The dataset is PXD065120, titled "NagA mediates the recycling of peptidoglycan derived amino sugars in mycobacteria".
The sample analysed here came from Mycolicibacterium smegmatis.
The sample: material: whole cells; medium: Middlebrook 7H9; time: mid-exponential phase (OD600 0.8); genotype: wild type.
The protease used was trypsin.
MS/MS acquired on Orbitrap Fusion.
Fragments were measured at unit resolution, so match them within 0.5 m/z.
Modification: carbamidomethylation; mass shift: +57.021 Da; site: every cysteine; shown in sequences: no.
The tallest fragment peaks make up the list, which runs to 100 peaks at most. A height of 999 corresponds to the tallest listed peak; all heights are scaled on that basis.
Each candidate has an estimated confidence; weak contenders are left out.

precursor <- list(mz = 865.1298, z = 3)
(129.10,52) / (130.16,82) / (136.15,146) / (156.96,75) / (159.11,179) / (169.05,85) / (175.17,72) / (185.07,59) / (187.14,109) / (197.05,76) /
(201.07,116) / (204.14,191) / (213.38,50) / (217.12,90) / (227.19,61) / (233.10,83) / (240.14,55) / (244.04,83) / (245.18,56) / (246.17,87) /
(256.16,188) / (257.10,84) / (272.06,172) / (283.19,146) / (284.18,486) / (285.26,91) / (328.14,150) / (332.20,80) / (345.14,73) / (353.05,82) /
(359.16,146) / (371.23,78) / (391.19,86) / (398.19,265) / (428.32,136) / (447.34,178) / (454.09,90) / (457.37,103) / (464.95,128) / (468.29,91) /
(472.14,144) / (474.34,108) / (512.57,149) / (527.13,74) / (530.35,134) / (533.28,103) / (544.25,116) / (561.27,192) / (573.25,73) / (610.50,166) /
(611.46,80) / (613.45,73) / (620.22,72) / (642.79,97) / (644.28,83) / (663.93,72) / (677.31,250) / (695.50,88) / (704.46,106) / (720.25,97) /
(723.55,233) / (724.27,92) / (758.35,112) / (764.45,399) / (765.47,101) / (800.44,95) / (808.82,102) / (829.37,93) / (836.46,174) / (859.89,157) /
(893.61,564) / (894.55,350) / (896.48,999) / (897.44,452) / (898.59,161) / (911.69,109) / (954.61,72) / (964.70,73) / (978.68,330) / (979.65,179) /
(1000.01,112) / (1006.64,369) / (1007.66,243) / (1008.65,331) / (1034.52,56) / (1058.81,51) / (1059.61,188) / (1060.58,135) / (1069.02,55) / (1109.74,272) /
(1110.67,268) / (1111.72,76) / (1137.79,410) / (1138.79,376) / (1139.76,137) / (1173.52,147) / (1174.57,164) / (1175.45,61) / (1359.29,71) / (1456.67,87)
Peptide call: RSPIGVLLGIMPWNYPYYQVAR
Estimated confidence: 99%
Alternatives: none
Modified residues: none
Elemental formula: C123H185N31O29S
Theoretical neutral mass: 2592.3675 Da
Bond coverage: 14 of 21
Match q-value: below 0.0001
Interpreted peaks:
a1 129.10
immonium Y 136.15
immonium W 159.11
y1 175.17
b2-NH3 227.19
b2 244.04
y2 246.17
b5++ 256.16
y3 345.14
b9++ 447.34
y8++ 530.35
b6 610.50
b6 M+1 611.46
a7 695.50
b7 723.55
b8 836.46
b9 893.61
b9 M+1 894.55
y7 896.48
y7 M+1 897.44
a10 978.68
b10 1006.64
b10 M+1 1007.66
y8 1059.61
y8 M+1 1060.58
b11 1137.79
y9 1173.52
b20++ 1174.57
y11 1456.67